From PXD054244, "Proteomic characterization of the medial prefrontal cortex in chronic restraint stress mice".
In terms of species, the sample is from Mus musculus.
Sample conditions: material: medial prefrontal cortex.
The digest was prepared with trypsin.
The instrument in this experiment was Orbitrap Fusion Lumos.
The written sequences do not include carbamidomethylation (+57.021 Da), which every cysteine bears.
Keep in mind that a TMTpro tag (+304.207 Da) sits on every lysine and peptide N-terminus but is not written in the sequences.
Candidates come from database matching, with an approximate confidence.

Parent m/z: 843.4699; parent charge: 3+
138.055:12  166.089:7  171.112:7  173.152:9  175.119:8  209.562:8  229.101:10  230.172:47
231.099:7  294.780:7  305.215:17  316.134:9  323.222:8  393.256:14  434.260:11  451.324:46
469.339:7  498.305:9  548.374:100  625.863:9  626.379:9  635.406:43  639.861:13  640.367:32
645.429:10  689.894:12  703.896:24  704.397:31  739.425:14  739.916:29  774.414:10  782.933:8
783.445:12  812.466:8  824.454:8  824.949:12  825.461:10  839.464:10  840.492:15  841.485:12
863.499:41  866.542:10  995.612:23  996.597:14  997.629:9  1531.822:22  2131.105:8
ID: EKEPGEQASTPMSPK, 99%
Chemical formula: C91[13C]21H185N21[15N]6O35S
Precursor error: +4.1 ppm
Explained intensity: 55%
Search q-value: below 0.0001
Protein: Huntingtin (Htt, P42859)
Position in protein: 1167-1181
Neutral mass: 2527.388 Da
Residues whose order the peaks leave open: P4-E6, P11-M12
Fragment ions:
internal-PM	229.101
whole tag	305.215
internal-PMS	316.134
b1+	434.260
y1+	451.324
b3++	498.305
y2+	548.374
y3+	635.406
b6++	639.861
b7++	703.896
b7++ isotope	704.397
b8++	739.425
b9-NH3++	774.414
b9++	782.933
b10-H2O++	824.454
b10-NH3++	824.949
y5+	863.499
b2+	866.542
b3+	995.612